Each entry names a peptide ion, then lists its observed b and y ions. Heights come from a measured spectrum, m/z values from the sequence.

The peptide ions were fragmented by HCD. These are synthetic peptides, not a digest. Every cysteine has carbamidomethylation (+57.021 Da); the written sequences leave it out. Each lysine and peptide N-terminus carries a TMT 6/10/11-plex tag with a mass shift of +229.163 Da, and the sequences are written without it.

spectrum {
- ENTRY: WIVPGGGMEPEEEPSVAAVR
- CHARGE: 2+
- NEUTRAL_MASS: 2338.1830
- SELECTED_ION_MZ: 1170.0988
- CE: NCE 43
Peak m/z  RA  Annotation
175.119  15  y1
274.187  2  y2
345.224  3  y3
416.250  100  b1
515.330  3  y5
529.334  51  b2
628.402  15  b3
699.415  27  y7
828.457  6  y8
896.519  2  b7
957.500  4  y9
1086.543  1  y10
1156.602  1  b9
1183.595  13  y11
1711.796  4  y17
}

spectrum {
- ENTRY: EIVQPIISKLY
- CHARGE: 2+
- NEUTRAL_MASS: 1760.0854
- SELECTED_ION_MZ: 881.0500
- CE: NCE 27
Peak m/z  RA  Annotation
359.213  25  b1
472.297  30  b2
571.365  50  b3
652.423  7  y3
699.424  86  b4
739.455  27  y4
790.513  57  b10++
852.539  13  y5
1022.645  12  b7
1062.676  100  y7
1109.677  7  b8
1190.735  36  y8
1289.803  25  y9
1402.887  15  y10
}

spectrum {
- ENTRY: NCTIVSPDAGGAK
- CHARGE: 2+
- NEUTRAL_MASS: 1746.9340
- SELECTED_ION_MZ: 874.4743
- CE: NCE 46
Peak m/z  RA  Annotation
344.213  62  b1
376.276  36  y1
447.313  12  y2
504.244  73  b2
504.334  13  y3
561.356  16  y4
605.291  100  b3
632.393  29  y5
718.376  39  b4
747.420  4  y6
817.444  14  b5
844.473  14  y7
904.476  5  b6
931.505  6  y8
1030.573  2  y9
1116.556  1  b8
}

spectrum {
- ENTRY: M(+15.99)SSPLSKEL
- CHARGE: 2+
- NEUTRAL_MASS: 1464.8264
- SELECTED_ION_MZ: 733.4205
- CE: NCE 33
Peak m/z  RA  Annotation
377.206  54  b1
458.289  8  y6++
464.238  22  b2
551.270  48  b3
603.352  31  b7++
618.402  25  y3
667.873  100  b8++
705.434  36  y4
761.406  12  b5
818.518  5  y5
848.439  6  b6
915.571  97  y6
1002.603  65  y7
1089.635  56  y8
}

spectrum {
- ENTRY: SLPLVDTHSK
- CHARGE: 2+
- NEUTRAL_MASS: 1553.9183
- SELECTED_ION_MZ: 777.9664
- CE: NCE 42
Peak m/z  RA  Annotation
317.202  100  b1
376.276  26  y1
430.286  53  b2
458.258  2  y6++
463.308  43  y2
527.339  7  b3
563.327  2  y8++
600.367  20  y3
640.423  19  b4
701.414  26  y4
739.492  6  b5
816.441  13  y5
854.518  17  b6
915.510  6  y6
955.566  4  b7
1028.594  3  y7
1125.646  12  y8
1238.731  1  y9
}

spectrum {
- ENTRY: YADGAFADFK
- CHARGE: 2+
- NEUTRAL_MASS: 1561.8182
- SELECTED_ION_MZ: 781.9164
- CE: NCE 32
Peak m/z  RA  Annotation
376.276  48  y1
393.234  32  b1
464.271  18  b2
523.344  100  y2
579.298  87  b3
636.319  11  b4
638.371  15  y3
707.356  23  b5
709.408  17  y4
854.425  17  b6
856.477  16  y5
925.462  11  b7
927.514  5  y6
984.535  51  y7
1040.489  59  b8
1099.562  14  y8
1170.599  19  y9
1187.557  6  b9
}

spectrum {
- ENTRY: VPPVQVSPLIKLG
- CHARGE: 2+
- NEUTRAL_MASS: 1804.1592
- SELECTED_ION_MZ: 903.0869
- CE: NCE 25
Peak m/z  RA  Annotation
329.239  39  b1
426.291  2  b2
546.381  1  y3
622.413  2  b4
738.971  100  y12++
809.029  4  b11++
849.540  1  b6
865.571  6  b12++
869.602  2  y6
936.572  1  b7
956.634  2  y7
1183.761  1  y9
1476.935  16  y12
}

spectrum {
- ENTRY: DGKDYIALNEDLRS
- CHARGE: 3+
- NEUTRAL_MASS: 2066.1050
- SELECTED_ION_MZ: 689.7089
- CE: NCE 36
Peak m/z  RA  Annotation
262.151  2  y2
345.197  11  b1
375.235  100  y3
380.242  3  b3++
437.755  69  b4++
490.262  5  y4
519.287  19  b5++
575.829  25  b6++
611.348  34  b7++
619.305  1  y5
667.890  17  b8++
724.911  10  b9++
733.348  5  y6
789.432  7  b10++
846.432  9  y7
846.946  58  b11++
861.965  8  y13++
874.503  2  b4
903.488  2  b12++
917.469  9  y8
1030.553  3  y9
1037.567  1  b5
1150.651  1  b6
1193.616  9  y10
1221.688  1  b7
1308.643  1  y11
}

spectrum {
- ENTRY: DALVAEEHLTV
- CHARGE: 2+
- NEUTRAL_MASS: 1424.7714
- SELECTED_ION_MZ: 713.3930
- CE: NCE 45
Peak m/z  RA  Annotation
110.071  100  H immonium
219.134  2  y2
345.197  17  b1
416.234  30  b2
529.318  51  b3
547.788  2  b8++
628.387  36  b4
699.424  22  b5
828.466  16  b6
957.509  8  b7
}

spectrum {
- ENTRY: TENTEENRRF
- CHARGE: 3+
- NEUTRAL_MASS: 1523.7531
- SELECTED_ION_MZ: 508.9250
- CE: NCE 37
Peak m/z  RA  Annotation
166.086  7  y1
239.648  3  y3++
296.669  67  y4++
322.187  13  y2
331.218  23  b1
361.191  33  y5++
425.712  3  y6++
476.236  7  y7++
533.257  27  y8++
574.303  100  b3
592.331  7  y4
597.779  13  y9++
602.294  20  b8++
675.351  57  b4
721.374  3  y5
804.394  40  b5
933.436  23  b6
1047.479  3  b7
}